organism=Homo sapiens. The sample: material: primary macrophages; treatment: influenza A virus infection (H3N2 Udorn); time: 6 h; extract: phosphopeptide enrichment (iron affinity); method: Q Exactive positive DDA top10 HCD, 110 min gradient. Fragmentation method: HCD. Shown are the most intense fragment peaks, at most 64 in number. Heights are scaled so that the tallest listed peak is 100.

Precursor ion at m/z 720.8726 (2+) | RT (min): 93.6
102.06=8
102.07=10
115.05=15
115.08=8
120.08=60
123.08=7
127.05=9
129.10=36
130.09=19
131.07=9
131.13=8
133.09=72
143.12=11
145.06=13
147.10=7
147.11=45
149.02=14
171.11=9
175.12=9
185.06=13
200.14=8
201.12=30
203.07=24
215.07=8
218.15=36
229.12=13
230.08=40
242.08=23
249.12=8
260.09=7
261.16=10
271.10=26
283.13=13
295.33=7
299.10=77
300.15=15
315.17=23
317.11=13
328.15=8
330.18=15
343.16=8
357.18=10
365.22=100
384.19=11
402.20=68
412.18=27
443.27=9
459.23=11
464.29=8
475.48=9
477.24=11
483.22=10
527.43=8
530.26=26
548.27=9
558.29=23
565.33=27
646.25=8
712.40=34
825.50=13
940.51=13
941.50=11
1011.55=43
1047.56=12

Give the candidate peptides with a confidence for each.
#1 SN[Deamidated]GGLADIFTVFAK [0.99]

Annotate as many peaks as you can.
* 147.11 = y1
* 218.15 = y2
* 365.22 = y3
* 464.29 = y4
* 565.33 = y5
* 712.40 = y6
* 940.51 = y8
* 1011.55 = y9
* 203.07 = b2
* 260.09 = b3
* 317.11 = b4
* 129.10 = y1-18
* 130.09 = y1-17
* 200.14 = y2-18
* 201.12 = y2-17
* 185.06 = b2-18
* 242.08 = b3-18
* 299.10 = b4-18
* 412.18 = b5-18
* 483.22 = b6-18
* 115.05 = GG internal
* 143.12 = GL-28 internal
* 171.11 = GL internal
* 229.12 = DI internal
* 230.08 = N[Deamidated]GG internal
* 249.12 = FT internal
* 261.16 = IF internal
* 300.15 = LAD internal
* 343.16 = N[Deamidated]GGL internal
* 357.18 = GLAD internal
* 120.08 = F immonium

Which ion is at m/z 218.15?
m/z: 218.15 | Ion: y2 | Description: the last 2 residues (AK), charge 1+

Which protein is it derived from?
Very long-chain specific acyl-CoA dehydrogenase, mitochondrial (ACADVL, P49748), residues 251 to 264.

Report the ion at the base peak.
m/z 365.22 = y3; the last 3 residues (FAK), charge 1+.